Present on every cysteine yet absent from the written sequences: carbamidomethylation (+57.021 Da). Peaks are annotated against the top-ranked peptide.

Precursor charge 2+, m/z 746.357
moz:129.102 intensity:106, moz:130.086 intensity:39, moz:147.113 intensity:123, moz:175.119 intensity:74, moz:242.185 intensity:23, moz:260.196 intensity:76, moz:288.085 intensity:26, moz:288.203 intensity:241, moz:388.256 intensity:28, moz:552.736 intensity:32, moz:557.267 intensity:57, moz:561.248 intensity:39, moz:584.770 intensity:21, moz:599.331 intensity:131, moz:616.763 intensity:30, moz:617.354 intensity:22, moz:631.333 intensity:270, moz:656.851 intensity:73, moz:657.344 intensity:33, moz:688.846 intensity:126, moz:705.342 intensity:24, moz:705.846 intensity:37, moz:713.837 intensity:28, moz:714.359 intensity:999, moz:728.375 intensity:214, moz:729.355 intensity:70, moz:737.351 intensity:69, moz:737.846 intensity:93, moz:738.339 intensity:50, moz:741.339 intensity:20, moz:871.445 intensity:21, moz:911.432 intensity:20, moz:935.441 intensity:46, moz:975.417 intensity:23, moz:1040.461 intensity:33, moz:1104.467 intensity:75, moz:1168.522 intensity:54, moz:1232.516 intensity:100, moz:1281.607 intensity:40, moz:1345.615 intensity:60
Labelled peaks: 129.10 [y1-18], 130.09 [y1-17], 147.11 [y1], 242.19 [y2-18], 260.20 [y2], 288.09 [b3], 388.26 [y3], 552.74 [b10^2+], 557.27 [b5], 599.33 [y11-64^2+], 616.76 [b11^2+], 631.33 [y11^2+], 656.85 [y12-64^2+], 688.85 [y12^2+], 714.36 [precursor-64^2+], 737.35 [precursor-18^2+], 737.85 [precursor-17^2+], 935.44 [y8], 975.42 [b9], 1040.46 [b10-64], 1104.47 [b10], 1168.52 [b11-64], 1232.52 [b11], 1281.61 [b12-64], 1345.62 [b12]
Rank 1: DN(deam)GIRPSSM(ox)EQLK 95%
Matched intensity: 75% | Backbone bonds with an ion: 8 of 12 | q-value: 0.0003 | Observed mass: 1490.699 Da | Order not fixed by the main ion series: I4-R5, P6-M9

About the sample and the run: Sample from Scophthalmus maximus. Sample details: material: liver lipid droplets; time: 48 hours post-injection; treatment: PBS injection (control). The peptides result from digestion with trypsin. These are HCD spectra acquired on Q Exactive HF.